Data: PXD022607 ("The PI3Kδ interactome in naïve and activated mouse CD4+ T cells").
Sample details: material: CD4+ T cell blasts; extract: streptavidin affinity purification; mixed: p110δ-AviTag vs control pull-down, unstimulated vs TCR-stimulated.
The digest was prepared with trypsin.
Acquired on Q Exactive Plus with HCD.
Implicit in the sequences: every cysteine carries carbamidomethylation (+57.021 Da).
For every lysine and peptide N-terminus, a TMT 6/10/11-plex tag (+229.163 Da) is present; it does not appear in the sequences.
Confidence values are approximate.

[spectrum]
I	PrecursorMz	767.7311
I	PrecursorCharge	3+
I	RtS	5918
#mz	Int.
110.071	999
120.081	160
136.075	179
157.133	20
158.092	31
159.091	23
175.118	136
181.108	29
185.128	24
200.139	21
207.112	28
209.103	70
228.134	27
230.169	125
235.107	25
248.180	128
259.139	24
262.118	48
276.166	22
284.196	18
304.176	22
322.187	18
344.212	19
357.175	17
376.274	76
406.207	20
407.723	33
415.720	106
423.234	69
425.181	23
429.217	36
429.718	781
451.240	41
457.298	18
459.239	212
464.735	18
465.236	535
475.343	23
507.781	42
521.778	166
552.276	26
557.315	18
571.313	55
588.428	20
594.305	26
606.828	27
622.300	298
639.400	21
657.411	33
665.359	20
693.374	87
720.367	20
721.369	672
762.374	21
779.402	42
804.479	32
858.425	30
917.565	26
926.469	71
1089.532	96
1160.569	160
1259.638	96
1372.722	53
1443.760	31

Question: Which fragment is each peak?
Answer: 110.071 [Imm-H], 120.081 [Imm-F], 136.075 [Imm-Y], 157.133 [AL-CO internal], 158.092 [y1-NH3], 175.118 [y1], 181.108 [HA-CO internal], 185.128 [AL internal], 200.139 [NI-CO internal], 207.112 [AY-CO internal], 209.103 [HA internal], 228.134 [NI internal], 230.169 [cleaved tag], 235.107 [AY internal], 259.139 [y2-NH3], 262.118 [FN internal], 276.166 [y2], 284.196 [ALV internal], 322.187 [HAL internal], 344.212 [b1], 357.175 [NIE internal], 406.207 [y3-NH3], 423.234 [y3], 425.181 [YFN internal], 429.718 [b5++], 459.239 [b2], 465.236 [b6++], 521.778 [b7++], 552.276 [y4], 571.313 [b8++], 594.305 [a3], 606.828 [b9++], 622.300 [b3], 665.359 [y5], 693.374 [a4], 721.369 [b4], 762.374 [y6-NH3], 779.402 [y6], 858.425 [b5], 926.469 [y7], 1089.532 [y8], 1160.569 [y9], 1259.638 [y10], 1372.722 [y11], 1443.760 [y12]

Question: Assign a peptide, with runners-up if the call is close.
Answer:
#1 NDYVHALVAYFNIEFTR (99%)

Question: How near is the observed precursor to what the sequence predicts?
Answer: The error is -3.4 ppm relative to the theoretical m/z of 767.7337.

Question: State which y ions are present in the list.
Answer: y1, y2, y3, y4, y5, y6, y7, y8, y9, y10, y11 and y12.

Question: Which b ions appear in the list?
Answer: b1, b2, b3, b4, b5, b6, b7, b8 and b9.

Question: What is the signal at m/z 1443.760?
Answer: The peak at m/z 1443.760 is the ion y12, which here means the last 12 residues (ALVAYFNIEFTR), charge 1+.